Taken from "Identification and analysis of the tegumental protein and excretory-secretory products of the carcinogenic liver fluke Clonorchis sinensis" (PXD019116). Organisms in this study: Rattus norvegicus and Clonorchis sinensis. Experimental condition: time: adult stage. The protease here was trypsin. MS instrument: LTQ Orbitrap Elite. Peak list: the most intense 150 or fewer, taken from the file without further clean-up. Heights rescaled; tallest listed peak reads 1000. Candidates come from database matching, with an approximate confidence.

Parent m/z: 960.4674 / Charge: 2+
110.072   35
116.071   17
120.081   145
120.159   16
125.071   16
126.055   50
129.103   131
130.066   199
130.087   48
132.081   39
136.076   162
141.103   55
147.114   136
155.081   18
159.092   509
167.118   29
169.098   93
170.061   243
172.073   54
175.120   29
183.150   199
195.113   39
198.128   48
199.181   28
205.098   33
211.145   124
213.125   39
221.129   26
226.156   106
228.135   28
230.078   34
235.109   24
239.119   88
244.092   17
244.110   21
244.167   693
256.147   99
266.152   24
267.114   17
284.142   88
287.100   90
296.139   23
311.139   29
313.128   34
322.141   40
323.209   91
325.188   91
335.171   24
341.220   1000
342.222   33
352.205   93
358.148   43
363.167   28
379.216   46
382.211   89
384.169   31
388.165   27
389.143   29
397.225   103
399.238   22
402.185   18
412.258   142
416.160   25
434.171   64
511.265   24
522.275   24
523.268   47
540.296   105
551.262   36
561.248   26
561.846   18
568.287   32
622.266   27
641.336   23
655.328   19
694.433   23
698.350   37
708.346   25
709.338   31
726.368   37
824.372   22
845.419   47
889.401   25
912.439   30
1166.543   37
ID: WPLNGWSAYFGGGDAPPK
Confidence: 99%
Modifications: none
Formula: C92H122N22O24
Calculated monoisotopic mass: 1918.9002 Da
Precursor error: +10.4 ppm
Matched intensity: 75%
Bond coverage: 12 of 17
Order not fixed by the main ion series: W1-P2, S7-A8, G11-D14
Fragment assignments: 120.081 is Imm-F, 129.103 is y1-H2O, 130.087 is y1-NH3, 136.076 is Imm-Y, 141.103 is internal AP-CO, 147.114 is y1, 159.092 is Imm-W, 167.118 is internal PP-CO, 169.098 is internal AP, 172.073 is internal NG, 183.150 is internal PL-CO, 195.113 is internal PP, 205.098 is internal FG, 211.145 is internal PL, 226.156 is y2-H2O, 228.135 is internal LN, 230.078 is internal GGD, 235.109 is internal AY, 244.092 is internal GDA, 244.110 is internal GW, 244.167 is y2, 256.147 is a2, 266.152 is internal APP, 284.142 is b2, 287.100 is internal GGGD, 311.139 is internal YF, 322.141 is internal SAY, 323.209 is y3-H2O, 325.188 is internal PLN, 341.220 is y3, 342.222 is y3 iso1, 379.216 is b3-H2O, 382.211 is internal PLNG, 397.225 is b3, 412.258 is y4, 511.265 is b4, 540.296 is a5, 551.262 is b5-NH3, 568.287 is b5, 655.328 is internal PLNGWS, 698.350 is y8, 824.372 is b7-NH3, 845.419 is y9, 912.439 is b8, 1166.543 is y12